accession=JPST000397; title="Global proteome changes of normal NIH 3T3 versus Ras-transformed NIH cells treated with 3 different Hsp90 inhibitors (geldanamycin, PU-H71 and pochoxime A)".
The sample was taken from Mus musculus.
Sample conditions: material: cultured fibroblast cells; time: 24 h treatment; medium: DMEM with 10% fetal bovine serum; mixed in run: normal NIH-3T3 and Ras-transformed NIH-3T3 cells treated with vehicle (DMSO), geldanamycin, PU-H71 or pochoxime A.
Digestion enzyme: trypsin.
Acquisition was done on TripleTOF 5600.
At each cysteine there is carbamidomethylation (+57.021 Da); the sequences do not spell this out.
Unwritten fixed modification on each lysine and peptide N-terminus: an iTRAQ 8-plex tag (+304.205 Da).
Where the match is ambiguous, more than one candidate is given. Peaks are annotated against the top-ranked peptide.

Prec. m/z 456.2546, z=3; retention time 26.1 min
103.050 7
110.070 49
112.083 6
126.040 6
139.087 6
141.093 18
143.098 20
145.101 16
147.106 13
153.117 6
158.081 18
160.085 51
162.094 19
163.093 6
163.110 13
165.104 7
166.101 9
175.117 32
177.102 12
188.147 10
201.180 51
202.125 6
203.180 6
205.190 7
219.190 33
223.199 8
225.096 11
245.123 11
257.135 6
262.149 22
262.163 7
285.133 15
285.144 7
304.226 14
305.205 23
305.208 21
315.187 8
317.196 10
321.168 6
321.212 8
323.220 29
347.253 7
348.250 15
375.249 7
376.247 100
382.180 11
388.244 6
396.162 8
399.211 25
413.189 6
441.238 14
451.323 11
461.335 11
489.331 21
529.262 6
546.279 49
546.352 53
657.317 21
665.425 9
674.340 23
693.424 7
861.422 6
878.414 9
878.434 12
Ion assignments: H immonium = 110.07, y(1) = 175.12, int(HS) = 225.10, y(2)-NH3 = 245.12, y(2) = 262.15, int(FH) = 285.13, a(1) = 348.25, b(1) = 376.25, y(3)-NH3 = 382.18, y(3) = 399.21, int(QFH) = 413.19, a(2) = 461.34, b(2) = 489.33, y(4) = 546.28, b(3) = 546.35, y(5)-NH3 = 657.32, a(4) = 665.43, y(5) = 674.34, b(4) = 693.42, y(7) = 878.43
Proposed sequence: ALGFQFHSR (0.99)
Modified residues: only the fixed ones; Precursor error: -3.0 ppm; Bond coverage: 8 of 8; Taxon: Mus musculus; Residues the ladder does not order: none